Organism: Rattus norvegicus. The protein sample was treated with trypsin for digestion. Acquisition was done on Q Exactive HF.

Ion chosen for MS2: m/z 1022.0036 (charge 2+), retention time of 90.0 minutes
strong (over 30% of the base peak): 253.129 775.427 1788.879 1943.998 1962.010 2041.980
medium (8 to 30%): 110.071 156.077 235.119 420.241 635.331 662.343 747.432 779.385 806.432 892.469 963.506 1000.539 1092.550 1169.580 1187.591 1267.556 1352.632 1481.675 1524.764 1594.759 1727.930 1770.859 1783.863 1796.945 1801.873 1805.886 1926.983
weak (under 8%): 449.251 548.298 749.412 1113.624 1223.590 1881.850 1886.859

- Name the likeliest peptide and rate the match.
  [+304.2071]-SQDSGIAEMEELPVPH - 0.99

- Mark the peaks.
  imm. H	110.071
y1	156.077
y2-18	235.119
y2	253.129
y4	449.251
b3	635.331
b5	779.385
b6	892.469
b7	963.506
b8	1092.550
b9	1223.590
b10	1352.632
b11	1481.675
b12	1594.759

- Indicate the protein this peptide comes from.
  Phytanoyl-CoA hydroxylase-interacting protein-like (Phyhipl, Q6AYN4), residues 38 to 53; number of other genes with the same peptide: 1.

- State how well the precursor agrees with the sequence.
  We calculate m/z 1022.0048, so the error is -1.2 ppm.